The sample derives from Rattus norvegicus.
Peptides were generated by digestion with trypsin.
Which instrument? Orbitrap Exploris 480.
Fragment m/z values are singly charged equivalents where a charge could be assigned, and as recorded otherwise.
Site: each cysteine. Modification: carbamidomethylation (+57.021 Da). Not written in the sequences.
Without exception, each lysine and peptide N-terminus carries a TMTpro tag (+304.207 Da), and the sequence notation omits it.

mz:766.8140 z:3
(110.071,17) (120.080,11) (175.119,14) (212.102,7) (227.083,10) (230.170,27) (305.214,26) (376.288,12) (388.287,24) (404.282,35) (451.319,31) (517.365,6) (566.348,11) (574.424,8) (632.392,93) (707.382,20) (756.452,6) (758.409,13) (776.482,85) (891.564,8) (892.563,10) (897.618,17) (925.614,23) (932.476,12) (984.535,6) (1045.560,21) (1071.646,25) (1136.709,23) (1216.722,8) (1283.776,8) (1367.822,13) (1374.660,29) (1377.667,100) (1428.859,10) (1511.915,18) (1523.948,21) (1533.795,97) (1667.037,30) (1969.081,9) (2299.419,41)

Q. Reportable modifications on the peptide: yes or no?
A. Nope.

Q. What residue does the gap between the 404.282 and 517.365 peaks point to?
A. The gap is 113.083, which matches leucine or isoleucine (L/I), residue mass 113.084.

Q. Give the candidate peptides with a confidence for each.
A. VLDPFTIKPLDK, 99%

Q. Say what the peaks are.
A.
- 120.08: immonium F
- 305.21: whole tag
- 376.29: a1
- 404.28: b1
- 451.32: y1
- 517.37: b2
- 566.35: y2
- 632.39: b3
- 776.48: y4
- 891.56: int. PFTIK
- 1667.04: y9

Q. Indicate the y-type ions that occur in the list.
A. y1, y2, y4 and y9.

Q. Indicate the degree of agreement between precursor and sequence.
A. The theoretical m/z is 766.8133, which gives an error of +0.9 ppm.